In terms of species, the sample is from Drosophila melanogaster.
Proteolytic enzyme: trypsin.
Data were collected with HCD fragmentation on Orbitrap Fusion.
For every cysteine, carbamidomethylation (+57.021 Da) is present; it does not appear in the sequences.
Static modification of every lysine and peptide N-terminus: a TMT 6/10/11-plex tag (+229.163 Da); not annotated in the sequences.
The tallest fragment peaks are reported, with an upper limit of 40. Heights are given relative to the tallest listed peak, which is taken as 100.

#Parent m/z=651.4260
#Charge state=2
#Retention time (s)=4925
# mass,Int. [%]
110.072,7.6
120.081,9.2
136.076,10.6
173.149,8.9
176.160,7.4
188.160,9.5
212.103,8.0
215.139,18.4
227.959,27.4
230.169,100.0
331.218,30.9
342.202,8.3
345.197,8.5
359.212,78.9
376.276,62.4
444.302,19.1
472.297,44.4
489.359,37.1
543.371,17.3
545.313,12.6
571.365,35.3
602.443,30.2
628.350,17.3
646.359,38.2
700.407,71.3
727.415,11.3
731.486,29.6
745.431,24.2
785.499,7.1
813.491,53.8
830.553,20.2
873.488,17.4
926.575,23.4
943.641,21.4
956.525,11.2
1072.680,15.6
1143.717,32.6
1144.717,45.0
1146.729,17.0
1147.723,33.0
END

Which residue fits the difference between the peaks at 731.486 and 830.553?
Between the peaks lies a gap of 99.067, matching valine (V), for which the residue mass is 99.068.

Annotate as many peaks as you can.
cleaved tag = 230.169, a1+ = 331.218, internal-LVE = 342.202, b1+ = 359.212, y1+ = 376.276, a2+ = 444.302, b2+ = 472.297, y2+ = 489.359, a3+ = 543.371, b3+ = 571.365, y3+ = 602.443, b4+ = 700.407, y4+ = 731.486, a5+ = 785.499, b5+ = 813.491, y5+ = 830.553, b6+ = 926.575, y6+ = 943.641

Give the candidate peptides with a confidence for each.
ELVELLK [85%]; ELVEILK [15%]

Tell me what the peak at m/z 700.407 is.
The signal at m/z 700.407 corresponds to b4+, namely the first 4 residues (ELVE), charge 1+.

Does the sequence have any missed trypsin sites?
Missed cleavages: none.

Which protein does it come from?
Proteasome assembly chaperone 2 (Dmel\CG12321, Q9VEC2), residues 103 to 109; it is shared, with other genes numbering 2.